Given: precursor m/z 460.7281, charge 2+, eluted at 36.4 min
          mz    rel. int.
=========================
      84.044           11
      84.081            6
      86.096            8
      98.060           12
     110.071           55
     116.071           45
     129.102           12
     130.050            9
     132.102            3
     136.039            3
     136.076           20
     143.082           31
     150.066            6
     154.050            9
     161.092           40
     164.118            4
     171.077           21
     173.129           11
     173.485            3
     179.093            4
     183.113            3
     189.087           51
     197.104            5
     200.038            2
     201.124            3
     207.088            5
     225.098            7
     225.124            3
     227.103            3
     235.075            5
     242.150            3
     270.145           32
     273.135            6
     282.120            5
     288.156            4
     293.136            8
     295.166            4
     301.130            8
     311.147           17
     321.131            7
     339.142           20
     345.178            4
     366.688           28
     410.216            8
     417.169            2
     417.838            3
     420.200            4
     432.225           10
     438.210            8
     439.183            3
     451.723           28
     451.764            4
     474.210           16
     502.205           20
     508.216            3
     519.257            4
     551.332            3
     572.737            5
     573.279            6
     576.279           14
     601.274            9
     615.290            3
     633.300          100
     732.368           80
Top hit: STVGGSHYL
Confidence in the match: 99%
Elemental formula: C40H61N11O14 | Calculated monoisotopic mass: 919.4399 Da | Mass error: +1.8 ppm | Intensity explained: 66% | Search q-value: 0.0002 | From protein: UDP-glucuronosyltransferase 3A2 (UGT3A2, Q3SY77) | Location: 29-37 | Observed mass: 919.442 Da | Residues whose order the peaks leave open: S1-T2
Peak labels: 86.10 is Imm-L/I, 110.07 is Imm-H, 132.10 is y1, 136.08 is Imm-Y, 161.09 is a2, 171.08 is b2-H2O, 173.13 is int TV-CO, 183.11 is int TV-H2O, 189.09 is b2, 197.10 is int SH-CO, 201.12 is int TV, 207.09 is int SH-H2O, 225.10 is int SH, 270.15 is b3-H2O, 273.14 is int HY-CO, 282.12 is int GSH, 288.16 is b3, 295.17 is y2, 301.13 is int HY, 339.14 is int GGSH, 345.18 is b4, 366.69 is y7(2+), 432.23 is y3, 451.72 is precursor-H2O(2+), 519.26 is y4, 576.28 is y5, 615.29 is y6-H2O, 633.30 is y6, 732.37 is y7

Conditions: The sample was taken from Homo sapiens. Sample conditions: run type: fraction series; strain: SK-N-MC expressing HLA-A*02:01; material: cells; health: Ewing sarcoma; treatment: interferon gamma; dose: 100 IU/mL; time: 24 h; extract: HLA class I peptides (bb7.2 immunoprecipitation); fraction: 4. Protease treatment was omitted before the peptides were measured. Fragmentation was carried out by HCD, with Orbitrap Fusion as the instrument.